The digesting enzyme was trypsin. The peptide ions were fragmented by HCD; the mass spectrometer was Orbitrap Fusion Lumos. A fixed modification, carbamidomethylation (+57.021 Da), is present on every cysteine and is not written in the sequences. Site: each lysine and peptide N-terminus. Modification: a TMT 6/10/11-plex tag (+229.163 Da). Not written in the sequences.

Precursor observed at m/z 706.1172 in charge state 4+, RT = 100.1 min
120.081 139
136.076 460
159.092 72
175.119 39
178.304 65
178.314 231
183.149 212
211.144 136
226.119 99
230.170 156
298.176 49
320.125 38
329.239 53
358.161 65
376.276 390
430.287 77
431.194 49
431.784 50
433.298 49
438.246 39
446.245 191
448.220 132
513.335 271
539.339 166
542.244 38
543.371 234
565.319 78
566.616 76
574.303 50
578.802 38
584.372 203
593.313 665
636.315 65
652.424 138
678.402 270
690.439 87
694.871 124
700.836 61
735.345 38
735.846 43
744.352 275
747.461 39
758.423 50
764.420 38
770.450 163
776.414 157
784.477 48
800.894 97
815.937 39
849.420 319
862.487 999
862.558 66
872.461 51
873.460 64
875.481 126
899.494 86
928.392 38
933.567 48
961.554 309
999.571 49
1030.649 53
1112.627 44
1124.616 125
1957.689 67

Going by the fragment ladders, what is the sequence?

With a charge of 4+, the precursor at m/z 706.1172 amounts to 2820.440 Da as a neutral molecule.

y series, read from the C-terminus, beginning at water plus a proton (19.018):
y1 376.276: +357.258 = K(+229.16)
y2 513.335: +137.059 = H
y3 584.372: +71.037 = A
y4 770.450: +186.078 = W
y5 899.494: +129.044 = E
Intact peptide (MH+) less the final y ion: 1921.95 = a gap that this step does not resolve

From the N-terminus, the b series, with one proton (1.007) as its origin:
b1 329.239: +328.232 = V with the terminal +229.16
b2 430.287: +101.048 = T
b3 543.371: +113.084 = L/I
b4 690.439: +147.068 = F
b5 747.461: +57.022 = G
b6 862.487: +115.026 = D
b7 961.554: +99.067 = V
b8 1124.616: +163.062 = Y

Across the two ladders, b 1124.616 to the complement of y 899.494: 798.34 = a gap that this step does not resolve

The steps fix VTLFGDVY[798.34]EWAHK, where a mass stands for residues that they leave open. I and L are not distinguished.

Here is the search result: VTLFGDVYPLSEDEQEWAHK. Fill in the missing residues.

The gap of 798.34 is PLSEDEQ, calculated 798.340.
The whole peptide comes to 2820.438 Da, against 2820.440 measured.

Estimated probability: 99%
Fragment ions: [(120.081, "immonium F"), (136.076, "immonium Y"), (159.092, "immonium W"), (183.149, "internal PL-28"), (211.144, "internal PL"), (230.170, "cleaved tag"), (298.176, "internal PLS"), (320.125, "internal FGD"), (329.239, "b1"), (376.276, "y1"), (430.287, "b2"), (513.335, "y2"), (542.244, "internal PLSED"), (543.371, "b3"), (566.616, "y12^3"), (578.802, "y7^2"), (584.372, "y3"), (636.315, "y8^2"), (690.439, "b4"), (700.836, "y9^2"), (735.345, "y10-18^2"), (735.846, "y10-17^2"), (744.352, "y10^2"), (747.461, "b5"), (770.450, "y4"), (800.894, "y11^2"), (849.420, "y12^2"), (862.487, "b6"), (899.494, "y5"), (933.567, "a7"), (961.554, "b7"), (1124.616, "b8")]